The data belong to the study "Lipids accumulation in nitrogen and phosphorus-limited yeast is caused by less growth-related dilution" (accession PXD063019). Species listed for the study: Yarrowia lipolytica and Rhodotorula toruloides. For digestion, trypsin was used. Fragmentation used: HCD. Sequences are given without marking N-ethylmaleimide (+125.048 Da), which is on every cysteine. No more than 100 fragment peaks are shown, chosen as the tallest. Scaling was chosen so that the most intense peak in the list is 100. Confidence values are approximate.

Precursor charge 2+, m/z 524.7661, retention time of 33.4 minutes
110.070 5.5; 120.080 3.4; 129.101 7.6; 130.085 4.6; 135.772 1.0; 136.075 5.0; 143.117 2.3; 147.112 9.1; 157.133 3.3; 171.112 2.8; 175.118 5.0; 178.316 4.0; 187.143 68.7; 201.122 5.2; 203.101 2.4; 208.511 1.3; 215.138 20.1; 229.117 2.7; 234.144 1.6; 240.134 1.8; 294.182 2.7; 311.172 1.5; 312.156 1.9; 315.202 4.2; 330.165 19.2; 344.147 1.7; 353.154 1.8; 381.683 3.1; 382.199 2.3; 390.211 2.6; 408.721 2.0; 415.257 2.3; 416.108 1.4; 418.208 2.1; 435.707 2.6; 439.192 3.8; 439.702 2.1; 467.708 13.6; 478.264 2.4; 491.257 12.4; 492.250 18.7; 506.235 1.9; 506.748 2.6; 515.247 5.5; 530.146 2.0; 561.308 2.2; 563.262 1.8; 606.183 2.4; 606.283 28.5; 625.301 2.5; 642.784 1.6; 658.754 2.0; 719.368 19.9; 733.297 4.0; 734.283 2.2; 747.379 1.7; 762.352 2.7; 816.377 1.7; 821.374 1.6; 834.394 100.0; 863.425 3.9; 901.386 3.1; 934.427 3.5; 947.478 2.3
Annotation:
y_1 +R 175.118
y_3 +TN 390.211
y_4 +T 491.257
y_5 +D 606.283
y_6 +I 719.368
y_7 +D 834.394
y_8 +L 947.478
b_2 +TL 215.138
b_3 +D 330.165
y_7-H2O 816.377
b_3-H2O 312.156
a_2 187.143
internal LD-CO 201.122
internal TT 203.101
internal LD 229.117
internal DID 344.147
Ranked matches:
1. TLDIDTTNR (99%)
Calculated mass: 1047.5197 Da
Precursor error: -1.9 ppm
Residues whose order the peaks leave open: T7-N8